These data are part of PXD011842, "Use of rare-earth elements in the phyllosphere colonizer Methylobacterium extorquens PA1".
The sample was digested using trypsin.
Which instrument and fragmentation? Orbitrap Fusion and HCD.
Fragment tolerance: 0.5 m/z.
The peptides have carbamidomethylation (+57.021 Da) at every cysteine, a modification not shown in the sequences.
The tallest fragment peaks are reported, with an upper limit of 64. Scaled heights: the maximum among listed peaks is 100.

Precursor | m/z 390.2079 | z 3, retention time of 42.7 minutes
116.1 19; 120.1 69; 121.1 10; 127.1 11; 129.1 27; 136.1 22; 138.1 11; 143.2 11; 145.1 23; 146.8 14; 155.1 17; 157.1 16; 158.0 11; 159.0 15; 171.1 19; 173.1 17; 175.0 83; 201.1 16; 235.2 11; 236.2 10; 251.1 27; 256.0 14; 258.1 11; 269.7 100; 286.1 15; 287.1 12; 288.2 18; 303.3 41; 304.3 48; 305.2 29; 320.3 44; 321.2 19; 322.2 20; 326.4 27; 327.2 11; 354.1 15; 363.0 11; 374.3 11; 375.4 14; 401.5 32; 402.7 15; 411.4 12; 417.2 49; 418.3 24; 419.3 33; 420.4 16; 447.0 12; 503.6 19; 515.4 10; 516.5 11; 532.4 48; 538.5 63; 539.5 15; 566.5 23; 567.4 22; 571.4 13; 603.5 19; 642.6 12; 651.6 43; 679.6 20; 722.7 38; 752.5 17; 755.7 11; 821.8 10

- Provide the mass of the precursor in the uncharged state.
  1167.602 Da, i.e. (m/z − 1.00728) × 3.

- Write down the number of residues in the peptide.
  It has 9 residues.

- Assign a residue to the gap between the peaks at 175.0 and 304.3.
  Difference 129.3, in line with glutamate (E) (residue mass 129.0).

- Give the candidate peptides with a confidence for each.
  YRVFADIER
Probability correct: 99%
Other possibilities: none

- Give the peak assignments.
  120.1: immonium F, 136.1: immonium Y, 175.0: y1, 304.3: y2, 320.3: b2, 417.2: y3, 419.3: b3, 503.6: y8++, 532.4: y4, 566.5: b4, 603.5: y5, 752.5: b6

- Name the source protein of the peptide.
  5-aminolevulinate synthase (hemA, A0A1P8QV92), residues 71 to 79 (shared; other genes: 1).

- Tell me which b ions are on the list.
  b2, b3, b4 and b6.